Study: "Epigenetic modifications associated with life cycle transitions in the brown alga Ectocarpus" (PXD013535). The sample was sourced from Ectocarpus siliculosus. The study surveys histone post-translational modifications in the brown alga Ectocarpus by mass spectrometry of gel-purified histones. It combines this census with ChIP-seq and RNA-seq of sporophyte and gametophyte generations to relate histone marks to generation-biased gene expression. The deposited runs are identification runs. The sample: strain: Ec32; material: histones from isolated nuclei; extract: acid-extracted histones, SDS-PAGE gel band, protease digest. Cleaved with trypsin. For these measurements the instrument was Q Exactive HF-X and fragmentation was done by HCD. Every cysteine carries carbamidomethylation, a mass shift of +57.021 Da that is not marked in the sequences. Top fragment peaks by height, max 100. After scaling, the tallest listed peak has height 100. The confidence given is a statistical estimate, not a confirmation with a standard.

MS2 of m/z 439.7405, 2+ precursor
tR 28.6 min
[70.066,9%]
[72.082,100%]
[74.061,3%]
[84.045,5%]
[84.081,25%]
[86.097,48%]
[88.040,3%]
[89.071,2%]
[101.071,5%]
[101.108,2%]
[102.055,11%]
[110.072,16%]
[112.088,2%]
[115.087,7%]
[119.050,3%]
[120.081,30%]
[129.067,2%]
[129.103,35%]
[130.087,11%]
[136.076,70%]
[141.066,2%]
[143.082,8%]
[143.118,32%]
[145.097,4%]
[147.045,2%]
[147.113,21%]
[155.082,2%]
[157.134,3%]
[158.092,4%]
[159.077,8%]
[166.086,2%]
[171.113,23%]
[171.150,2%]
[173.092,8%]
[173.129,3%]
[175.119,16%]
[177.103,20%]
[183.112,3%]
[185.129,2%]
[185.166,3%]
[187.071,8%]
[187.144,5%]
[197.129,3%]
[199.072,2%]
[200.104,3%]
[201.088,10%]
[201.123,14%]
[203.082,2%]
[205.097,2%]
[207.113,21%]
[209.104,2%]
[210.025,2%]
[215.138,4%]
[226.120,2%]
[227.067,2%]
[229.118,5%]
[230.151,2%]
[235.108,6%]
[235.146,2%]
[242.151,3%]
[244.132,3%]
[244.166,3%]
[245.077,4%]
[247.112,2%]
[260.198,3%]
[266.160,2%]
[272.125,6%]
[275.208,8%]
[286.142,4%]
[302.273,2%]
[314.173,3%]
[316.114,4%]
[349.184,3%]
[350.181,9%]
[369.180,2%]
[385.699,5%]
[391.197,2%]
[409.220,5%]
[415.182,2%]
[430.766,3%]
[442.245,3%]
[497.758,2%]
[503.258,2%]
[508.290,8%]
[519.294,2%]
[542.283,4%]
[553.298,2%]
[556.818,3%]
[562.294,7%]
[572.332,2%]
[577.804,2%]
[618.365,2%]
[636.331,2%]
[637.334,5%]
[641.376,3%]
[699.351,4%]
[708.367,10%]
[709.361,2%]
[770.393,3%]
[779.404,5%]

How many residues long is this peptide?
Its length is 8 residues.

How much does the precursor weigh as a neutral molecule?
The neutral mass is 877.466 Da, from (m/z − 1.00728) × 2.

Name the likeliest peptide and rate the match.
VAAEVYAR 0.99

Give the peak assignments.
72.082 (imm V), 84.045 (imm E-H2O), 102.055 (imm E), 112.088 (imm R-NH3), 136.076 (imm Y), 143.118 (a2), 158.092 (y1-NH3), 171.113 (b2), 175.119 (y1), 242.151 (b3), 272.125 (AAE internal), 409.220 (y3), 508.290 (y4), 637.334 (y5), 708.367 (y6), 779.404 (y7)
Probable second peptide in the scan: YAAEIAHNVSSR, 3+, precursor 439.89. Ions: 235.108 (b2), 349.184 (y3), 562.294 (y5), 699.351 (y6), 770.393 (y7)